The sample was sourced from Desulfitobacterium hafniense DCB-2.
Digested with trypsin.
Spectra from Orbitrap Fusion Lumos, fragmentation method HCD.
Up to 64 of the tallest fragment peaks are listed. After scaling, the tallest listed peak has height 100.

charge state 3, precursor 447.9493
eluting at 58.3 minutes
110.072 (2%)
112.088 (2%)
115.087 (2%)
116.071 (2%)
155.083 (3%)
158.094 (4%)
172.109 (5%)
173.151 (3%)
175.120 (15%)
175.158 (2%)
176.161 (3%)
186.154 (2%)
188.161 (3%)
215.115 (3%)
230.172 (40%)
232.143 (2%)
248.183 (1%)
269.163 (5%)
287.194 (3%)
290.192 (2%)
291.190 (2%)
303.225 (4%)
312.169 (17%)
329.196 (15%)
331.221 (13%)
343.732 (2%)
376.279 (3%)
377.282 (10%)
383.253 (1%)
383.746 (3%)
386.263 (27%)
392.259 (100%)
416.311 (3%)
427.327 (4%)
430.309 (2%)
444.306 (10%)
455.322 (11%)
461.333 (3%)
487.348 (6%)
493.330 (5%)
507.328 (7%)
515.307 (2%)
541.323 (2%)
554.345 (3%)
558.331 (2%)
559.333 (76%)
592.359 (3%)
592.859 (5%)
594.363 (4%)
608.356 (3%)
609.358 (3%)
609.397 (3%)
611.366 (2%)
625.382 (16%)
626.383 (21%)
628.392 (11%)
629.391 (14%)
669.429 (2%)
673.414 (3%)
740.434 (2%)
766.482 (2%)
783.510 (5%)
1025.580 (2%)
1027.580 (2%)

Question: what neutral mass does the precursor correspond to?
Mass (neutral) 1340.826 Da, computed as (m/z − 1.00728) × 3.

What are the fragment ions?
175.120 y1 +R, 232.143 y2 +G, 329.196 y3 +P, 343.732 y4(2+) +K[+229.1629], 783.510 y5 +P, 392.259 y5(2+), 331.221 b1 +[+229.1629]-T, 444.306 b2 +L, 559.333 b3 +D, 507.328 b5(2+) +PK[+229.1629], 158.094 y1-NH3, 215.115 y2-NH3, 312.169 y3-NH3, 669.429 y4-NH3, 766.482 y5-NH3, 383.746 y5-NH3(2+), 541.323 b3-H2O, 303.225 a1, 416.311 a2, 155.083 int PG, 427.327 int PK[+229.1629]-CO, 455.322 int PK[+229.1629], 609.397 int PK[+229.1629]PG, 112.088 immonium R-NH3, 230.172 whole tag

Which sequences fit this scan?
* [+229.1629]-TLDPK[+229.1629]PGR [confident]

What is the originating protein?
RNA polymerase, sigma 54 subunit, RpoN (Dhaf_4719, B8FXW3), residues 247 to 254.

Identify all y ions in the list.
y1, y2, y3, y4 and y5.

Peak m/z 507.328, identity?
The peak at m/z 507.328 is assigned to b5(2+), which represents the first 5 residues (TLDPK), charge 2+.

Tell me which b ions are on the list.
b1, b2, b3 and b5.